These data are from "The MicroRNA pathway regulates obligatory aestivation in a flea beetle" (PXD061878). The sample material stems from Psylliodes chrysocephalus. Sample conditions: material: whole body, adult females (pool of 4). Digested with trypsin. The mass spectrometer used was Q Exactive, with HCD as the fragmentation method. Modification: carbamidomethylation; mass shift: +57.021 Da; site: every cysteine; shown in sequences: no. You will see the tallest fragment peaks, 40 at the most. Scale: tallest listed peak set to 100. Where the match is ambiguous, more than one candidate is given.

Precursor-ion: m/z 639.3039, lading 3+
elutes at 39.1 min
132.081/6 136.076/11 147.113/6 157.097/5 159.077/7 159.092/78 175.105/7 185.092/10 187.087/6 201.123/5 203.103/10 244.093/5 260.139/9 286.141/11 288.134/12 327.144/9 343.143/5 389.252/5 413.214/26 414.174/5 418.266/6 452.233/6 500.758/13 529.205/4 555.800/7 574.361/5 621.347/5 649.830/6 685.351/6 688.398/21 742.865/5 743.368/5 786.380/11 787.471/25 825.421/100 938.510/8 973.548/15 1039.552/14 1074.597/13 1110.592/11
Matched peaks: 389.252 y_3 | 825.421 y_7 | 413.214 y_7++ | 938.510 y_8 | 1039.552 y_9 | 1110.592 y_10 | 555.800 y_10++ | 649.830 y_12++ | 685.351 y_13++ | 742.865 y_14++ | 786.380 y_15++ | 159.077 b_2 | 327.144 b_3-H2O | 414.174 b_4-H2O | 529.205 b_5-H2O | 157.097 internal-PS-CO | 185.092 internal-PS | 244.093 internal-DAG | 260.139 internal-TW-CO | 288.134 internal-TW | 159.092 imm(W) | 743.368 y_14++ isotope
Putative peptide: GTWSDAGMATIPSHDITR
Conf.: near certain, 99%
Chemical formula: C81H126N24O28S | Monoisotopic mass: 1914.8894 Da | Mass error: +0.2 ppm | Share of listed intensity explained: 66% | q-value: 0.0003 | Organism: Psylliodes chrysocephalus
Probable co-eluting peptide: TTTWVNGVSALK (2+), giving 147.113 y_1 | 203.103 b_2 | 418.266 y_4 | 574.361 y_6 | 688.398 y_7 | 787.471 y_8 | 973.548 y_9 | 1074.597 y_10